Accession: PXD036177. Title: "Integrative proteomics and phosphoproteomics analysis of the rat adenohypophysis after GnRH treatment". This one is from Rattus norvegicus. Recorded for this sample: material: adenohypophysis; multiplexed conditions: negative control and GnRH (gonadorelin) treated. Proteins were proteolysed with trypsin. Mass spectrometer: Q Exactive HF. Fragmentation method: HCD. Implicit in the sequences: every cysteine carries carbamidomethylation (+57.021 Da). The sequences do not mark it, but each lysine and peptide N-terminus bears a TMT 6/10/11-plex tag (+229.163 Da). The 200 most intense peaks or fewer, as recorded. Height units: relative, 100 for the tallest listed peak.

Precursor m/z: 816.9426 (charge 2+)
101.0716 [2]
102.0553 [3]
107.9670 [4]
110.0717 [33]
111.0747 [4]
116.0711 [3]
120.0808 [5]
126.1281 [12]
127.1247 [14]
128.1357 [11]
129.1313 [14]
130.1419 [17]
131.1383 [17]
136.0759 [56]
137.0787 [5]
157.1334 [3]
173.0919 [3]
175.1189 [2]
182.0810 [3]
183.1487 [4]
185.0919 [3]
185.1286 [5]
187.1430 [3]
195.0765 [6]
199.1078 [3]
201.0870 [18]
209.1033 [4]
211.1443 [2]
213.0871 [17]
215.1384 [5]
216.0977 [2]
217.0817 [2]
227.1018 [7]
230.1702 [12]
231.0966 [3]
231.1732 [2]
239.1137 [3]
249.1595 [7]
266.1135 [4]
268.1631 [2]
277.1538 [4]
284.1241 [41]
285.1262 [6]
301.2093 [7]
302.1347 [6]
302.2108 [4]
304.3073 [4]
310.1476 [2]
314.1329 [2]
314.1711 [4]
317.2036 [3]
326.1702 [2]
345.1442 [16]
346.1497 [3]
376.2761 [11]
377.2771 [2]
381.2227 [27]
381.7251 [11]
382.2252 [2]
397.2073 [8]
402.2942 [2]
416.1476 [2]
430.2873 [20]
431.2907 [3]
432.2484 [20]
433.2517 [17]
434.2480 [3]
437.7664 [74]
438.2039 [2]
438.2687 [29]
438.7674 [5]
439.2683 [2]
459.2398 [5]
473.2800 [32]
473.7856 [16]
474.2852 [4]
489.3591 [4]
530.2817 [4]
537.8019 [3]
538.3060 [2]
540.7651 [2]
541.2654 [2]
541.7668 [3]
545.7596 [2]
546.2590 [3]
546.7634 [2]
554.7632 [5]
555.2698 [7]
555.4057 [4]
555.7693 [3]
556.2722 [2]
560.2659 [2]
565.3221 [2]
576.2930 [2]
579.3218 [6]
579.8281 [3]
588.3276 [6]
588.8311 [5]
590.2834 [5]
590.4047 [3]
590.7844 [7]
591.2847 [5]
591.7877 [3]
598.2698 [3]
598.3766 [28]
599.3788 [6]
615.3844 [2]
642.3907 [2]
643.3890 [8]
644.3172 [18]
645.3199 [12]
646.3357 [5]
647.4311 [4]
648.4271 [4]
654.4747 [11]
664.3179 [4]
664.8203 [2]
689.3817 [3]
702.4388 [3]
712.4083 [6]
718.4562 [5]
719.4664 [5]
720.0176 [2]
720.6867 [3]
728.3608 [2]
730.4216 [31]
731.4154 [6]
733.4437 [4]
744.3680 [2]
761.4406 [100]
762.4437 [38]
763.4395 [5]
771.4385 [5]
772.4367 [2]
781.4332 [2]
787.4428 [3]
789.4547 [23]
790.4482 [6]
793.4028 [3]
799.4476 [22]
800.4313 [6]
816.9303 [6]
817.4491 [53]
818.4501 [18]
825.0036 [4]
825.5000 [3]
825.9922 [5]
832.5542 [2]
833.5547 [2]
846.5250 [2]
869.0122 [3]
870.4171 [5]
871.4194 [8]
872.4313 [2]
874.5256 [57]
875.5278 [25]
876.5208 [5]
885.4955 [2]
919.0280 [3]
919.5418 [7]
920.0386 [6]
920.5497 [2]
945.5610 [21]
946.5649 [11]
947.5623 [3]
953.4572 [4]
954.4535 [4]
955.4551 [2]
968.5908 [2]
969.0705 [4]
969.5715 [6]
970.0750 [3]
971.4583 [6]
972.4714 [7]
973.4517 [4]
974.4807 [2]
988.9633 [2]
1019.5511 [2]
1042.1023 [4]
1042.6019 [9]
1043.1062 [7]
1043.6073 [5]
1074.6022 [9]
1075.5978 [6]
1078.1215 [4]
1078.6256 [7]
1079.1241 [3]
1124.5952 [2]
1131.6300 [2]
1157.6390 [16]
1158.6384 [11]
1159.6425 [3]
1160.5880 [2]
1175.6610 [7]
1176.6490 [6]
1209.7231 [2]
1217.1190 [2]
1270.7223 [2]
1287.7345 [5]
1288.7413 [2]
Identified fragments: immonium E at 102.0553, reporter at 126.1281, reporter at 127.1247, reporter at 128.1357, reporter at 129.1313, reporter at 130.1419, reporter at 131.1383, immonium Y at 136.0759, immonium Y M+1 at 137.0787, y1 at 182.0810, cleaved tag at 230.1702, cleaved tag M+1 at 231.1732, internal AET-H2O at 284.1241, internal AET-H2O M+1 at 285.1262, internal AET at 302.1347, internal LAE at 314.1711, b1 at 317.2036, y2 at 345.1442, y2 M+1 at 346.1497, a2 at 402.2942, b2 at 430.2873, b2 M+1 at 431.2907, y4-H2O at 541.2654, b4 at 598.3766, b4 M+1 at 599.3788, a5 at 733.4437, b5 at 761.4406, b5 M+1 at 762.4437, a6 at 846.5250, b6 at 874.5256, b6 M+1 at 875.5278, b7 at 945.5610, b7 M+1 at 946.5649, b7 M+2 at 947.5623, b8 at 1074.6022, b8 M+1 at 1075.5978, b9-H2O at 1157.6390, b9-H2O M+1 at 1158.6384, b9-H2O M+2 at 1159.6425, b9 at 1175.6610, b10-H2O at 1270.7223
Shortlist:
1. SIPAYLAETLYY - high
Monoisotopic mass: 1631.8650 Da | Mass error: +3.5 ppm | Matched intensity: 38% | Protein: Annexin A5 (Anxa5, P14668) | Position in protein: 244-255 | Taxon: Rattus norvegicus | Observed mass: 1631.871 Da